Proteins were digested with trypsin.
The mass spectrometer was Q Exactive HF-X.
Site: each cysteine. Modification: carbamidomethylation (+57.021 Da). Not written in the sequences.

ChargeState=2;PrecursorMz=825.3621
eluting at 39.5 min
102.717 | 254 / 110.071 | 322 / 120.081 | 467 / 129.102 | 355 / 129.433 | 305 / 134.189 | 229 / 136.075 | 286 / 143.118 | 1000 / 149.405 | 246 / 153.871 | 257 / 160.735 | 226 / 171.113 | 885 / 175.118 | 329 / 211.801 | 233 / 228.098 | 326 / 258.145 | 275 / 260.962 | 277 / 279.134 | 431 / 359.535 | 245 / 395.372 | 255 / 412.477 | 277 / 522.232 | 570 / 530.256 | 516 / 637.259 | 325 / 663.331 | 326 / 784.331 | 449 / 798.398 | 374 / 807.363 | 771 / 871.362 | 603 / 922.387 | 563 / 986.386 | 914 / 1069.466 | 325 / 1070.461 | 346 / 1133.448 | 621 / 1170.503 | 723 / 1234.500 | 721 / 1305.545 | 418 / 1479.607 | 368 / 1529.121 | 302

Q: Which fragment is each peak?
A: [(175.118, "y1 +R"), (522.232, "y4 +AM[+15.9949]E"), (637.259, "y5 +D"), (784.331, "y6 +F"), (871.362, "y7 +S"), (986.386, "y8 +D"), (1133.448, "y9 +F"), (1234.500, "y10 +T"), (1305.545, "y11 +A"), (1479.607, "y13 +SS"), (171.113, "b2 +AV"), (258.145, "b3 +S"), (807.363, "y7-CH4SO"), (922.387, "y8-CH4SO"), (1170.503, "y10-CH4SO"), (143.118, "a2"), (120.081, "imm(F)")]

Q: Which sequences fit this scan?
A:
* AVSSATFDSFDAM[+15.9949]ER (confidence 99%)

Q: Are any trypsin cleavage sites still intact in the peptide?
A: Zero.

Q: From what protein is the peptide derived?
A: Uncharacterized protein Rv2557 (Rv2557, P9WLA5, Mycobacterium tuberculosis), residues 171 to 185.

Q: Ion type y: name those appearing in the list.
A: y1, y4, y5, y6, y7, y8, y9, y10, y11 and y13.

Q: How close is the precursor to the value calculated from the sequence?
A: Theoretical m/z = 825.3592, thus error = +3.5 ppm.